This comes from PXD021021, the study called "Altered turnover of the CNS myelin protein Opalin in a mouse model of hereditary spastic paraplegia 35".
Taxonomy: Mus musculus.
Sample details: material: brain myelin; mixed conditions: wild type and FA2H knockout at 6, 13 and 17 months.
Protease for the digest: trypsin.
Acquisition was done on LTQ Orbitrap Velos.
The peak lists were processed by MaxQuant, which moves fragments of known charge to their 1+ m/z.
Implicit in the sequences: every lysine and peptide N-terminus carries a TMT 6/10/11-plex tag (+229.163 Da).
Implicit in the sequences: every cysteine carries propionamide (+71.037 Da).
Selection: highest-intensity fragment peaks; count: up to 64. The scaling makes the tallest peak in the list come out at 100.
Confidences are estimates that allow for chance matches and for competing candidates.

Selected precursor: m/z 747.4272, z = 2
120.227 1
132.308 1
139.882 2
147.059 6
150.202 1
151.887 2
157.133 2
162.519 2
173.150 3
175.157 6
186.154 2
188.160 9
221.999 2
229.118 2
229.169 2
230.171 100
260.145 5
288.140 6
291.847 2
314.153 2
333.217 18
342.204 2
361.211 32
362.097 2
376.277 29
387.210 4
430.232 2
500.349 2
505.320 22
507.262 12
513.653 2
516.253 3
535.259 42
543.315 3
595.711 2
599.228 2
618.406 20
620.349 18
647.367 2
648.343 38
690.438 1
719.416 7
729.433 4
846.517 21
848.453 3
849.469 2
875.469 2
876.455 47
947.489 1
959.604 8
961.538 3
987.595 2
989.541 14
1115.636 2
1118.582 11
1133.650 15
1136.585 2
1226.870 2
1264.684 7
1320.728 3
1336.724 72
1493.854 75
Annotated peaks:
internal-VE	229.118
cleaved tag	230.171
internal-CL-CO	260.145
internal-CL	288.140
a1	333.217
internal-LVE	342.204
b1	361.211
y1	376.277
internal-CLV	387.210
y2	505.320
a2	507.262
internal-CLVE	516.253
b2	535.259
y3	618.406
a3	620.349
b3	648.343
y4-H2O	729.433
y5	846.517
b5	876.455
y6	959.604
a6	961.538
b6	989.541
y7-H2O	1115.636
b7	1118.582
y7	1133.650
precursor	1493.854
Candidates, best first:
1. MCLVEIEK (firm)
Modified residues: only the fixed ones; Chemical formula: C60[13C]8H118N12[15N]2O18S2; Calculated mass: 1492.8399 Da; Mass error: -0.0 ppm; Matched intensity: 77%; Taxon: Mus musculus; Measured neutral mass: 1492.840 Da; Order not fixed by the main ion series: V4-E5